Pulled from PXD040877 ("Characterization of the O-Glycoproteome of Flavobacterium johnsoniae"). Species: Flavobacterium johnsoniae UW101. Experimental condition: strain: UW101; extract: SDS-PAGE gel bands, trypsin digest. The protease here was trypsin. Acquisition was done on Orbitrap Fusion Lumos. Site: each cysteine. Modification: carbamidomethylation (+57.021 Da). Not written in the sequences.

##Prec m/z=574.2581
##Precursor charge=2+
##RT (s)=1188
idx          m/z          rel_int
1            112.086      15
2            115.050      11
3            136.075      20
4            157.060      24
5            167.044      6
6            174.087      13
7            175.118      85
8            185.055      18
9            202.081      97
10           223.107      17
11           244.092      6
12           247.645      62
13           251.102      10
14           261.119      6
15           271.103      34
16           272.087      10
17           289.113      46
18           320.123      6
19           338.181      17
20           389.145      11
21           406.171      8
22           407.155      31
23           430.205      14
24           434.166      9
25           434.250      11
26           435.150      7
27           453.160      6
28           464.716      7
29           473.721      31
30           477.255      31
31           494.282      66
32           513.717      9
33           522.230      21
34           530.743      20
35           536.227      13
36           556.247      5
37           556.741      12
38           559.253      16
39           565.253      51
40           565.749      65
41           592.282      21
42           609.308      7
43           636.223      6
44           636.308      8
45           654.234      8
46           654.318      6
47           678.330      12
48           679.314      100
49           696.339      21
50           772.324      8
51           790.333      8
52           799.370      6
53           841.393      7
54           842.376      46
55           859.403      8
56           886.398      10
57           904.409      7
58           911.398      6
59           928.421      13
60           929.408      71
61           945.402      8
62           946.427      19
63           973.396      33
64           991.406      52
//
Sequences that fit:
* SNSYSDYRR | near certain
Modifications: none
Formula: C47H70N16O18
Theoretical neutral mass: 1146.5054 Da
Mass error: -3.3 ppm
Intensity explained: 75%
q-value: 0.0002
Neutral mass: 1146.502 Da
Peak labels: 112.086 immonium R-NH3; 136.075 immonium Y; 174.087 a2; 175.118 y1; 185.055 b2-NH3; 202.081 b2; 223.107 SY-CO internal; 251.102 SY internal; 261.119 a3; 271.103 b3-H2O; 272.087 b3-NH3; 289.113 b3; 430.205 y6++; 434.166 b4-H2O; 435.150 b4-NH3; 453.160 SYSD internal; 464.716 y7-H2O++; 473.721 y7++; 477.255 y3-NH3; 494.282 y3; 522.230 y8-NH3++; 530.743 y8++; 565.253 prec-H2O++; 565.749 prec-NH3++; 592.282 y4-NH3; 609.308 y4; 636.223 b6-H2O; 654.234 b6; 678.330 y5-H2O; 679.314 y5-NH3; 696.339 y5; 841.393 y6-H2O; 842.376 y6-NH3; 859.403 y6; 928.421 y7-H2O; 929.408 y7-NH3; 945.402 a8; 946.427 y7; 973.396 b8